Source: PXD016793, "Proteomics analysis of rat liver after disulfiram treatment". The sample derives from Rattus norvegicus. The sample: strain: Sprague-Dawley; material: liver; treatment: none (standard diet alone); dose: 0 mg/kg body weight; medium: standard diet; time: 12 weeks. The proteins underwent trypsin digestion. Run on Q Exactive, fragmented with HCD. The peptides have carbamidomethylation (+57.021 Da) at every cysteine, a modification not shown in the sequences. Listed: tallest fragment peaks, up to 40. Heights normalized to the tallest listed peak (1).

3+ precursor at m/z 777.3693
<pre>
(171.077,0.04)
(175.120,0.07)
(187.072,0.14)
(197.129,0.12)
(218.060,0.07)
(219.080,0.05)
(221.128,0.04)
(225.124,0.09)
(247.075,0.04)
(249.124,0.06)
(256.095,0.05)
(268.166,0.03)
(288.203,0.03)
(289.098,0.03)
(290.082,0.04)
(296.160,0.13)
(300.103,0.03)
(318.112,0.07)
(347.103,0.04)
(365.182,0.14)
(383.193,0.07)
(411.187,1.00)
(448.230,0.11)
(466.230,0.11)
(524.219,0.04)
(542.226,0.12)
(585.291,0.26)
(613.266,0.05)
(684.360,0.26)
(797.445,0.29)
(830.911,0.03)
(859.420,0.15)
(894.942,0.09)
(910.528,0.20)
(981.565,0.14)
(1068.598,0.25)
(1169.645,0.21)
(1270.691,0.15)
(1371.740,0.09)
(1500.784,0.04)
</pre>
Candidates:
* [-17.0265]-QIADMAGCETTTSAIIVHCLR (confidence 99%)
Mods: cyclisation to pyroglutamate on the N-terminus
Theoretical neutral mass: 2329.0865 Da
Intensity explained: 91%
Bond coverage: 19 of 20
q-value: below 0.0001
Protein: Liver carboxylesterase 1F (Ces1f, Q64573)
Location: 266-286
Measured neutral mass: 2329.086 Da
Residues the ladder does not order: Q1-I2
Fragment matches:
- y1, 175.120
- AD internal, 187.072
- a2, 197.129
- GC internal, 218.060
- DM-CO internal, 219.080
- b2, 225.124
- DM internal, 247.075
- a3, 268.166
- y2, 288.203
- AGC internal, 289.098
- CE internal, 290.082
- b3, 296.160
- ADM internal, 318.112
- GCE internal, 347.103
- a4, 383.193
- b4, 411.187
- y3, 448.230
- b5-H2O, 524.219
- b5, 542.226
- y4, 585.291
- b6, 613.266
- y5, 684.360
- y6, 797.445
- y14++, 830.911
- y15++, 859.420
- y16++, 894.942
- y7, 910.528
- y8, 981.565
- y9, 1068.598
- y10, 1169.645
- y11, 1270.691
- y12, 1371.740
- y13, 1500.784